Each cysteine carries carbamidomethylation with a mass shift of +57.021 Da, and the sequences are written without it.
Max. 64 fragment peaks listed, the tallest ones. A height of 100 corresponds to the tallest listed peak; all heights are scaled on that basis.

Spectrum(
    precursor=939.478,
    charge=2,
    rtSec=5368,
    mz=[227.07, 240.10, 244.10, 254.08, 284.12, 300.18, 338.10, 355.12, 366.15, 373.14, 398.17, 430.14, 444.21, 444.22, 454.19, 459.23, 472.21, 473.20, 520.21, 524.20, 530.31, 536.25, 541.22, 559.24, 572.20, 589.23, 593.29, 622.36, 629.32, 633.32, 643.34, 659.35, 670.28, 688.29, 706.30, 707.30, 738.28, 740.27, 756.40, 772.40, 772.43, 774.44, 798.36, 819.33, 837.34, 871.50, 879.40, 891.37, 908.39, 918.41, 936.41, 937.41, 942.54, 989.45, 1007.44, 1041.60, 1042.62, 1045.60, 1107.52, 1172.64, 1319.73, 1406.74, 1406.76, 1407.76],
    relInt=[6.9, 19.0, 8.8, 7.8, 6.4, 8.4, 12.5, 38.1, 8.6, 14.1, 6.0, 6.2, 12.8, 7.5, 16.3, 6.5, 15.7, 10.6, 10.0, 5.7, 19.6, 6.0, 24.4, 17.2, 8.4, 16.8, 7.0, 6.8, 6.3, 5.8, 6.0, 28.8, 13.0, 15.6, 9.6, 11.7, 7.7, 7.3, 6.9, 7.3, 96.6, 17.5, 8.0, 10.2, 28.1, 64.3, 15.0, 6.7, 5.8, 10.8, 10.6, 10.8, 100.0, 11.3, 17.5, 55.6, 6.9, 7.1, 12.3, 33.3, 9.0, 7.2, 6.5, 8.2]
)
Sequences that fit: no peptide assigned
Precursor neutral mass: 1876.941 Da

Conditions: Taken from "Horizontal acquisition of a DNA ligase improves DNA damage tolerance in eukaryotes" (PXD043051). Organism: Adineta vaga. The digestion used trypsin. Note that the instrument was timsTOF Pro.